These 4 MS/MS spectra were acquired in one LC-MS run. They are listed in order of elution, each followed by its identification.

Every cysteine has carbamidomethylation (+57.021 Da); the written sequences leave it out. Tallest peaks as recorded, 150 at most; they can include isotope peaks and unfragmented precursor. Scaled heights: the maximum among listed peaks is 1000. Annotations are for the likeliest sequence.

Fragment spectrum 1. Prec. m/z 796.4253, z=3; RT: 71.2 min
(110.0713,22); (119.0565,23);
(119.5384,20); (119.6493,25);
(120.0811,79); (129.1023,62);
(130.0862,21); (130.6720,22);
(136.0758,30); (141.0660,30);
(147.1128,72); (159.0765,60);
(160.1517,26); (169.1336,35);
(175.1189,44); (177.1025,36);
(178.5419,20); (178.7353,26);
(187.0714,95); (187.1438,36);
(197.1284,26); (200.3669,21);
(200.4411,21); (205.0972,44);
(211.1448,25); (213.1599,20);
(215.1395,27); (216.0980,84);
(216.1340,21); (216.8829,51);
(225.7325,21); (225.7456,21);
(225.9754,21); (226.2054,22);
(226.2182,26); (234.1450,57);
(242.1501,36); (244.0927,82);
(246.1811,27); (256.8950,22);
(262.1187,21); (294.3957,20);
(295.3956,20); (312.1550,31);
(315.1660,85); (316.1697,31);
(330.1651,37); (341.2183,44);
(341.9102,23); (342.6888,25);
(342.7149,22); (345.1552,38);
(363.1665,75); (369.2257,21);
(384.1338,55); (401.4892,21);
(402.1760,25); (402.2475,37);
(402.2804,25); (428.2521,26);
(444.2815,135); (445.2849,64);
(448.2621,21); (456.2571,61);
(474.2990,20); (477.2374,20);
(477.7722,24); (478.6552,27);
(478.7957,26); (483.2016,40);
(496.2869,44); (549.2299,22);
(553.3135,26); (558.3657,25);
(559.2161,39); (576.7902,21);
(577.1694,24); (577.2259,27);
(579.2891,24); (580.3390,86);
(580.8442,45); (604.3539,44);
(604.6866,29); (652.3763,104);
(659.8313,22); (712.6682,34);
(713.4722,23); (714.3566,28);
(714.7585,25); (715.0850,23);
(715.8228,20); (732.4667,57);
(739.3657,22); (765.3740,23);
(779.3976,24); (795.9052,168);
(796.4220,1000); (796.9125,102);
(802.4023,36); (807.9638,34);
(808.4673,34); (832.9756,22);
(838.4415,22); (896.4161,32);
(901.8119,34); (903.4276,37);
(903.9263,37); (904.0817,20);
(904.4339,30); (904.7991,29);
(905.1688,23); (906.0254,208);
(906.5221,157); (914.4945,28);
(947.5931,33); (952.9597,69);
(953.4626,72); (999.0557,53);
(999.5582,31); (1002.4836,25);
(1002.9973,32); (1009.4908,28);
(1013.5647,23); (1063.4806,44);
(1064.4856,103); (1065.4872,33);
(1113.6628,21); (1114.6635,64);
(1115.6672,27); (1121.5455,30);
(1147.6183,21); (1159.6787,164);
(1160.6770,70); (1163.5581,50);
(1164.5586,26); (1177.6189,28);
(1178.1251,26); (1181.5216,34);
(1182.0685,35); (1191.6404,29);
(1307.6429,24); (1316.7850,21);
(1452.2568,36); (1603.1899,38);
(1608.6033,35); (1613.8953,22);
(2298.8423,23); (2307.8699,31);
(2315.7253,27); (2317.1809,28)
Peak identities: 147.1128 (y1+ +K), 246.1811 (y2+ +V), 732.4667 (y6+), 947.5931 (y8+ +SK), 474.2990 (y8++), 1159.6787 (y10+ +PD), 580.3390 (y10++), 807.9638 (y14++), 906.0254 (y16++ +PV), 999.0557 (y18++ +GE), 187.0714 (b2+ +GE), 244.0927 (b3+ +G), 577.2259 (b6+ +FGE), 129.1023 (y1-H2O+), 130.0862 (y1-NH3+), 559.2161 (b6-H2O+), 1307.6429 (b13-H2O+), 159.0765 (a2+), 216.0980 (a3+), 549.2299 (a6+), 796.4220 (prec+++), 262.1187 (int. GFG), 312.1550 (int. VPD), 456.2571 (int. VGK(+114.04)G), 496.2869 (int. PVGK(+114.04)), 553.3135 (int. PVGK(+114.04)G), 652.3763 (int. PVGK(+114.04)GV), 120.0811 (F immonium), 136.0758 (Y immonium), 580.8442 (y10++ M+1), 808.4673 (y14++ M+1), 906.5221 (y16++ M+1), 999.5582 (y18++ M+1), 1160.6770 (y10+ M+1)
Proposed peptide: GEGFGEPVGK(+114.04)GVPDSKPIYLVK
Estimated probability: 0.90
Molecular formula: C109H171N27O33 | Bond coverage: 10 of 21 | Measured neutral mass: 2386.254 Da

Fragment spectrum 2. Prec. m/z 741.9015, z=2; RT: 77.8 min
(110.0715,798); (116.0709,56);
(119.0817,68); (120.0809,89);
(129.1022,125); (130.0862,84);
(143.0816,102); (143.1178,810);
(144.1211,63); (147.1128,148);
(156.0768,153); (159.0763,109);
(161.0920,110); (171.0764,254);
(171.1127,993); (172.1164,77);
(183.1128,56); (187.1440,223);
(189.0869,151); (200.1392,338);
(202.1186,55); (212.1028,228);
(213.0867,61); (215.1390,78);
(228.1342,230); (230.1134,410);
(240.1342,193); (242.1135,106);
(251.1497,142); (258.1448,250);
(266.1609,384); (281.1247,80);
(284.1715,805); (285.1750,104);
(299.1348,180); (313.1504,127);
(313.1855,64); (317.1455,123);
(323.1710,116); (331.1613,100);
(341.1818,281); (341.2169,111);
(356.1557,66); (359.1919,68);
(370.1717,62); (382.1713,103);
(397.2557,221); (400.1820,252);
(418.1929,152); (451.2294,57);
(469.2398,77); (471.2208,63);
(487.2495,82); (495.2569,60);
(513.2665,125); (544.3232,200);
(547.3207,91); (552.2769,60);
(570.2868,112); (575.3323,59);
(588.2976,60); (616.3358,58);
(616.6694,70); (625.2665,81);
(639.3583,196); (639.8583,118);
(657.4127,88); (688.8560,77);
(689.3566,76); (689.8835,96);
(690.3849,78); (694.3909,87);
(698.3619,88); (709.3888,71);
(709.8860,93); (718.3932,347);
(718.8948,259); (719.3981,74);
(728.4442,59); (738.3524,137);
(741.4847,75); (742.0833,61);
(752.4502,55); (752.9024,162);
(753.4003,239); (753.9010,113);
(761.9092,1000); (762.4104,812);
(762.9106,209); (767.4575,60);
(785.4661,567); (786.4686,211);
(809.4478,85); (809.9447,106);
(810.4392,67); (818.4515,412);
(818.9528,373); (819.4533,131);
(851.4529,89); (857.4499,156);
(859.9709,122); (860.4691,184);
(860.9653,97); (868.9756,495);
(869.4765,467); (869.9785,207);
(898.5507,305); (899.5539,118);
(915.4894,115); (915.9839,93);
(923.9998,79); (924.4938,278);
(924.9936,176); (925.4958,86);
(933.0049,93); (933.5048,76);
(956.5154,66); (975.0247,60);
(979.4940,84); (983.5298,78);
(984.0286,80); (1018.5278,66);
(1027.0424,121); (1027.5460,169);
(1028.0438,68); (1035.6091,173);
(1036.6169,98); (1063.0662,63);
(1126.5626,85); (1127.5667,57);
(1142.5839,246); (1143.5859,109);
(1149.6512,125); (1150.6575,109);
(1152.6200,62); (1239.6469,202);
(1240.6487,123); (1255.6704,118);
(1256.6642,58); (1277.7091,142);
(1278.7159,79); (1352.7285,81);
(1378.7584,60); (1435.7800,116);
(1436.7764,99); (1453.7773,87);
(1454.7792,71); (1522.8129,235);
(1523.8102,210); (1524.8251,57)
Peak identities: 147.1128 (y1+ +K), 547.3207 (y4+ +GK(+114.04)T), 694.3909 (y5+ +F), 857.4499 (y6+ +Y), 956.5154 (y7+ +V), 1142.5839 (y9+ +GE), 1255.6704 (y10+ +L), 228.1342 (b2+ +NL), 341.2169 (b3+ +L), 129.1022 (y1-H2O+), 130.0862 (y1-NH3+), 200.1392 (a2+), 120.0809 (F immonium), 1143.5859 (y9+ M+1), 1256.6642 (y10+ M+1)
Proposed peptide: NLLGEVYFGK(+114.04)TK
Estimated probability: 0.90
Molecular formula: C68H107N17O20 | Bond coverage: 7 of 11 | Measured neutral mass: 1481.788 Da

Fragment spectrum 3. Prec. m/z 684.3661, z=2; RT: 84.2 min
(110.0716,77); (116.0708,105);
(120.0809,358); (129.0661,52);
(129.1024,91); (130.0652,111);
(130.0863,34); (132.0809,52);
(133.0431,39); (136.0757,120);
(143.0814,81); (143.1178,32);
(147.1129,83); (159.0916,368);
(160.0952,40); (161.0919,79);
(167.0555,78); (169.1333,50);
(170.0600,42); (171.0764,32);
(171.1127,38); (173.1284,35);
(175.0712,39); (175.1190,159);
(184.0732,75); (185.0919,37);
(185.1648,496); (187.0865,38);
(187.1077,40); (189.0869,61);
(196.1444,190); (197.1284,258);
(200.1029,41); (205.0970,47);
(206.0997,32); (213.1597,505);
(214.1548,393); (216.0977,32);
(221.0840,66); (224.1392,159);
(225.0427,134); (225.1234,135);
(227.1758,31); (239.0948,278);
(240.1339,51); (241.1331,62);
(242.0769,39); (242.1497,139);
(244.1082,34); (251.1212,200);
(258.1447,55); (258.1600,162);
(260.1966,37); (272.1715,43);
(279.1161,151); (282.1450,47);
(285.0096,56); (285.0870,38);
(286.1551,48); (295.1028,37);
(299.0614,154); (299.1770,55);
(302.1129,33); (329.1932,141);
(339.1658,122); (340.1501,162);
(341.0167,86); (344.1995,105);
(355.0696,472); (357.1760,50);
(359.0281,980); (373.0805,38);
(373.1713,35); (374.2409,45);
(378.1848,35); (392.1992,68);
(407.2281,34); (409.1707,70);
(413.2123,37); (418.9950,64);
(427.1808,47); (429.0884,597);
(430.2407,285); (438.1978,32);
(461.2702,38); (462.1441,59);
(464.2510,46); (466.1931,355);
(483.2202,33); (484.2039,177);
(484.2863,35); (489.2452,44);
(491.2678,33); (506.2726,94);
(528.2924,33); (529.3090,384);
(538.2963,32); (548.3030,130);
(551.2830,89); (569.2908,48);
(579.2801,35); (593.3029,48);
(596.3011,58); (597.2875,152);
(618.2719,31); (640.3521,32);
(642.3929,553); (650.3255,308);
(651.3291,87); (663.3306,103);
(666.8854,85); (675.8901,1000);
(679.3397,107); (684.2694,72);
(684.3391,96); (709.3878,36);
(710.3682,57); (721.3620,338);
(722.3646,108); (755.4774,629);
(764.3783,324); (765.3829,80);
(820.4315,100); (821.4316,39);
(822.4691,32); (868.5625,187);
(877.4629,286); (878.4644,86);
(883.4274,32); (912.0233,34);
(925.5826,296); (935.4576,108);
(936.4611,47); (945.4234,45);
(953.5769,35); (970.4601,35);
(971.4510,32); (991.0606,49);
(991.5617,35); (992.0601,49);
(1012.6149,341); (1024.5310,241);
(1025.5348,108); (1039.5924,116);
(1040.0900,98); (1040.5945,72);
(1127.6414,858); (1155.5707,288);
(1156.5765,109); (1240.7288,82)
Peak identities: 147.1129 (y1+ +K), 260.1966 (y2+ +I), 374.2409 (y3+ +N), 461.2702 (y4+ +S), 548.3030 (y5+ +S), 663.3306 (y6+ +D), 764.3783 (y7+ +T), 877.4629 (y8+ +L), 1024.5310 (y9+ +F), 1155.5707 (y10+ +M), 213.1597 (b2+ +LV), 344.1995 (b3+ +M), 491.2678 (b4+ +F), 820.4315 (b7+ +LTD), 129.1024 (y1-H2O+), 130.0863 (y1-NH3+), 185.1648 (a2+), 120.0809 (F immonium), 765.3829 (y7+ M+1), 821.4316 (b7+ M+1), 878.4644 (y8+ M+1), 1025.5348 (y9+ M+1), 1156.5765 (y10+ M+1)
Proposed peptide: LVMFLTDSSNIK
Estimated probability: 0.99
Molecular formula: C61H102N14O19S | Bond coverage: 10 of 11 | Measured neutral mass: 1366.718 Da
Looks chimeric with: QLDSGLLLVTGPR, 2+, precursor 684.90. Ions: 175.1190 (y1+), 242.1497 (b2+), 272.1715 (y2+), 329.1932 (y3+), 357.1760 (b3+), 430.2407 (y4+), 529.3090 (y5+), 642.3929 (y6+), 755.4774 (y7+), 868.5625 (y8+), 925.5826 (y9+), 1012.6149 (y10+), 1040.5945 (b10+), 1127.6414 (y11+), 1240.7288 (y12+)

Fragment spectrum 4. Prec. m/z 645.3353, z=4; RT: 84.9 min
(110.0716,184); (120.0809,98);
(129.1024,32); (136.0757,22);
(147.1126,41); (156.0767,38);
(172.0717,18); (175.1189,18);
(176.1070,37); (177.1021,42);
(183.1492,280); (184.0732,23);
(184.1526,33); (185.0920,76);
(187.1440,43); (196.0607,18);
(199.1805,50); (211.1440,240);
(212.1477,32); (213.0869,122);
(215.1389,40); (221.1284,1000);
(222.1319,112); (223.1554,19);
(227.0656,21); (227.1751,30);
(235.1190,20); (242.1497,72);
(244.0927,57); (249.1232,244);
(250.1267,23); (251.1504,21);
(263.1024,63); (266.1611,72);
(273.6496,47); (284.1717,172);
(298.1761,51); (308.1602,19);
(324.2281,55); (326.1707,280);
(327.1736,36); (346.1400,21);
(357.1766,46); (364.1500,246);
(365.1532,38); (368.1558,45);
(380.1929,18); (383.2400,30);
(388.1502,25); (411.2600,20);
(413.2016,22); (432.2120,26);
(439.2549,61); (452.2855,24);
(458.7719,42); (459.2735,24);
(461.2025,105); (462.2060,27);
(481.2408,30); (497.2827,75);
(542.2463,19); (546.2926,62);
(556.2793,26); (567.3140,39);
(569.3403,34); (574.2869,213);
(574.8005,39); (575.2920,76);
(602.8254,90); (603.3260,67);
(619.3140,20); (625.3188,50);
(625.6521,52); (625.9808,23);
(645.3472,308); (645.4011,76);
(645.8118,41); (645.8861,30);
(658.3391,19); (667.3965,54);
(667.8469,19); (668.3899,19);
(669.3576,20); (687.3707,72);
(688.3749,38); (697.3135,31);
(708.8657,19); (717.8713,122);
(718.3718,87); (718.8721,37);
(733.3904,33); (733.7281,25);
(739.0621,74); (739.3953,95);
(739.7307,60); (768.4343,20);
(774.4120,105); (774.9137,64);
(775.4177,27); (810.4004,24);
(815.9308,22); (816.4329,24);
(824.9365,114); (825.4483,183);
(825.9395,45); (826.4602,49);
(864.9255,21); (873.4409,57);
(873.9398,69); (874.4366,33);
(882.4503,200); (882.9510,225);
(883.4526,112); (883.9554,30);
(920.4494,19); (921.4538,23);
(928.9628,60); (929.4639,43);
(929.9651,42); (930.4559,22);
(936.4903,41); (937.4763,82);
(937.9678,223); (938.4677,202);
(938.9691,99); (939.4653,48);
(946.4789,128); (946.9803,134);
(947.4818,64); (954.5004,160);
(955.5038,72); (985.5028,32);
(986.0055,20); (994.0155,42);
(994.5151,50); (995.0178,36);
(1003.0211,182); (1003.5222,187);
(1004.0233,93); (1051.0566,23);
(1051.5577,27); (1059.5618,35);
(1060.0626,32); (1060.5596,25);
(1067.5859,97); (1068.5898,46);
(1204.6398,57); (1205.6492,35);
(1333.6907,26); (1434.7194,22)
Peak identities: 147.1126 (y1+ +K), 284.1717 (y2+ +H), 383.2400 (y3+ +V), 497.2827 (y4+ +N), 768.4343 (y7+ +TGI), 954.5004 (y9+ +EG), 1067.5859 (y10+ +I), 1204.6398 (y11+ +H), 602.8254 (y11++), 1333.6907 (y12+ +E), 717.8713 (y13++ +T), 774.4120 (y14++ +L), 824.9365 (y15++ +T), 882.4503 (y16++ +D), 946.4789 (y17++ +Q), 1003.0211 (y18++ +I), 1059.5618 (y19++ +I), 739.0621 (y20+++ +P), 249.1232 (b2+ +TF), 364.1500 (b3+ +D), 461.2025 (b4+ +P), 574.2869 (b5+ +I), 687.3707 (b6+ +I), 129.1024 (y1-H2O+), 266.1611 (y2-H2O+), 936.4903 (y9-H2O+), 937.4763 (y9-NH3+), 658.3391 (y12-H2O++), 708.8657 (y13-H2O++), 815.9308 (y15-H2O++), 873.4409 (y16-H2O++), 873.9398 (y16-NH3++), 937.9678 (y17-NH3++), 994.0155 (y18-H2O++), 1051.0566 (y19-NH3++), 346.1400 (b3-H2O+), 556.2793 (b5-H2O+), 669.3576 (b6-H2O+), 221.1284 (a2+), 546.2926 (a5+), 183.1492 (int. PI-CO), 185.0920 (int. DP-CO), 187.1440 (int. TL-CO), 199.1805 (int. II-CO), 211.1440 (int. PI), 213.0869 (int. DP), 215.1389 (int. TL), 223.1554 (int. HI-CO), 227.1751 (int. II), 242.1497 (int. IQ), 244.0927 (int. QD), 251.1504 (int. HI), 263.1024 (int. FD), 324.2281 (int. PII), 326.1707 (int. DPI), 357.1766 (int. IQD), 368.1558 (int. TEH), 380.1929 (int. EHI), 439.2549 (int. DPII), 452.2855 (int. PIIQ), 481.2408 (int. LTEH), 567.3140 (int. PIIQD), 110.0716 (H immonium), 120.0809 (F immonium), 184.1526 (int. PI-CO M+1), 212.1477 (int. PI M+1), 222.1319 (a2+ M+1), 250.1267 (b2+ M+1), 327.1736 (int. DPI M+1), 365.1532 (b3+ M+1), 462.2060 (b4+ M+1), 575.2920 (b5+ M+1), 603.3260 (y11++ M+1), 688.3749 (b6+ M+1), 718.3718 (y13++ M+1), 718.8721 (y13++ M+2), 739.3953 (y20+++ M+1), 739.7307 (y20+++ M+2), 774.9137 (y14++ M+1), 775.4177 (y14++ M+2), 816.4329 (y15-H2O++ M+1), 874.4366 (y16-NH3++ M+1), 882.9510 (y16++ M+1), 883.4526 (y16++ M+2), 883.9554 (y16++ M+3), 938.4677 (y17-NH3++ M+1), 938.9691 (y17-NH3++ M+2), 939.4653 (y17-NH3++ M+3), 946.9803 (y17++ M+1), 947.4818 (y17++ M+2), 955.5038 (y9+ M+1), 994.5151 (y18-H2O++ M+1), 995.0178 (y18-H2O++ M+2), 1003.5222 (y18++ M+1), 1004.0233 (y18++ M+2), 1051.5577 (y19-NH3++ M+1), 1060.0626 (y19++ M+1), 1060.5596 (y19++ M+2), 1068.5898 (y10+ M+1), 1205.6492 (y11+ M+1)
Proposed peptide: TFDPIIQDTLTEHIEGTGINVHK
Estimated probability: 0.99
Molecular formula: C114H180N30O38 | Bond coverage: 18 of 22 | Measured neutral mass: 2577.312 Da

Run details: In terms of species, the sample is from Phaffia rhodozyma. Sample details: strain: CBS 6938; genotype: wild type; material: cells; time: 12 h culture; extract: K-ε-GG ubiquitin remnant peptide enrichment. Digestion enzyme: trypsin. The instrument was Q Exactive HF-X, and the fragmentation method was HCD.